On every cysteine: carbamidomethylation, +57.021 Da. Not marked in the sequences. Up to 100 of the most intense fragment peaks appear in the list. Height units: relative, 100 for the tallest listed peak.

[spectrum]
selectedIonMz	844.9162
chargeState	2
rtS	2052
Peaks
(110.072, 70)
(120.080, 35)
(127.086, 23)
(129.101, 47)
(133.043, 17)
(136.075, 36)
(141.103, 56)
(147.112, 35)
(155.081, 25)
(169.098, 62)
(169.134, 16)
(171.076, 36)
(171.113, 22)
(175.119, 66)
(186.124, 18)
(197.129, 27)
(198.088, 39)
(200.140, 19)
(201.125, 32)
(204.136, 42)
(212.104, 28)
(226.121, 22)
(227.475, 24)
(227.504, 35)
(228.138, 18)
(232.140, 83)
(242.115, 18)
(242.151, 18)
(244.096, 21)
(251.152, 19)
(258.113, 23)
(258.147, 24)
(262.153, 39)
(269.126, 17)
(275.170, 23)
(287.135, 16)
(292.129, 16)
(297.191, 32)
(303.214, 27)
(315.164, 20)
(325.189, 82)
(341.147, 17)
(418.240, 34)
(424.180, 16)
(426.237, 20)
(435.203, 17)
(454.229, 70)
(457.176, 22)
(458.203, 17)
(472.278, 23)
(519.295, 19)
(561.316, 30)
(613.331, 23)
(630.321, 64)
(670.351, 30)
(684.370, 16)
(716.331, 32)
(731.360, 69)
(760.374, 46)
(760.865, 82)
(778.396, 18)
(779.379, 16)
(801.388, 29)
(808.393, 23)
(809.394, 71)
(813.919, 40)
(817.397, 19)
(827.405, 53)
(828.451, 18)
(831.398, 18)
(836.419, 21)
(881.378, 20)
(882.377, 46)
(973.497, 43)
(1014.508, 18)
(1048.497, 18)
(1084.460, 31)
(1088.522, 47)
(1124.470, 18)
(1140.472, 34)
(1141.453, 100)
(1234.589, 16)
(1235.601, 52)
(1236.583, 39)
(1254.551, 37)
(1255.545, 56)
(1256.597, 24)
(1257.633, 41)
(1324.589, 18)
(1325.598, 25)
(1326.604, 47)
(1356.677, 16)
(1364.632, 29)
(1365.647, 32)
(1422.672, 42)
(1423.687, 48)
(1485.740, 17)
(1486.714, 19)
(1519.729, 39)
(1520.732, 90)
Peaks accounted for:
mz,ion
120.080,immonium F
129.101,y1-H2O
147.112,y1
169.134,a2
197.129,b2
297.191,a3
303.214,y2
325.189,b3
418.240,y3
426.237,a4
454.229,b4
630.321,y5
716.331,b6
731.360,y6
973.497,y8
1088.522,y9
1235.601,y10
1254.551,b11-NH3
1255.545,b11-NH3 isotope
1364.632,y11
Match: [+26.0157]-LGQEFDEITPDDRK, probable
Theoretical neutral mass: 1687.8053 Da
Precursor error: +7.4 ppm
Intensity explained: 25%
Bond coverage: 10 of 13
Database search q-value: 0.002
Neutral mass: 1687.818 Da
Order not fixed by the main ion series: L1-G2, E7-I8, P10-D11

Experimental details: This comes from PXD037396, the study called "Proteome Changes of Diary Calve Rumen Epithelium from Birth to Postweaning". The sample analysed here came from Bos taurus. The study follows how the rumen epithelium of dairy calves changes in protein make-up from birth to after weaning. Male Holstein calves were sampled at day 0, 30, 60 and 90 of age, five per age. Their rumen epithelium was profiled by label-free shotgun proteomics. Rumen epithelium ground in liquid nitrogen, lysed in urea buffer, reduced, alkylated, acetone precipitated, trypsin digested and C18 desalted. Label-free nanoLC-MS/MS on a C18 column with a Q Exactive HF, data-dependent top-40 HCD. Recorded for this sample: strain: Holstein; material: rumen epithelium. Cleaved with trypsin. Fragmentation was carried out by HCD, with Q Exactive HF as the instrument.